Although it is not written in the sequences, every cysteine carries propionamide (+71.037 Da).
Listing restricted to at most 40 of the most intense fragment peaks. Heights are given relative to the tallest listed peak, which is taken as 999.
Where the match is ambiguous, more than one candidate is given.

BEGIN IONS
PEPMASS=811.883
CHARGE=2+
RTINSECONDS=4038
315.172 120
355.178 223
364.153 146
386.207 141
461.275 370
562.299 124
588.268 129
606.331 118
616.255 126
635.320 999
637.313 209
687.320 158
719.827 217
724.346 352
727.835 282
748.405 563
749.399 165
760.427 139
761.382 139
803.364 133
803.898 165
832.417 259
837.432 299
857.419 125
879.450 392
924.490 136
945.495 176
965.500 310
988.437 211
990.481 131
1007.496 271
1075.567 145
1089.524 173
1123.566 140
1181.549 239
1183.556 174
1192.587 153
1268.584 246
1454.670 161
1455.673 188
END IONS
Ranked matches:
1. PAWSCQMICGSGLK [almost certain]
Explained intensity: 51%
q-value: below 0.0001
Protein: Acetyl-CoA acetyltransferase, cytosolic (ACAT2, Q9BWD1)
Neutral mass: 1621.751 Da
Peptide ends: one end was not made by the enzyme
What each peak is: 461.275 [y5], 635.320 [y6 +C], 748.405 [y7 +I], 879.450 [y8 +M], 1007.496 [y9 +Q], 1181.549 [y10 +C], 1268.584 [y11 +S], 1454.670 [y12 +W], 727.835 [y12++], 355.178 [b3 +PAW], 616.255 [b5 +SC], 988.437 [b8 +QMI], 990.481 [y9-NH3], 803.364 [p-NH3++], 1455.673 [y12 isotope]

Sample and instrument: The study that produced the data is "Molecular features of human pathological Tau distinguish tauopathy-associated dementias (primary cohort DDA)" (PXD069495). Biological source: Homo sapiens. Experimental condition: material: cerebral cortex; clinical group: chronic traumatic encephalopathy; extract: sarkosyl-insoluble fraction. The protease used was trypsin. Spectra from timsTOF Pro.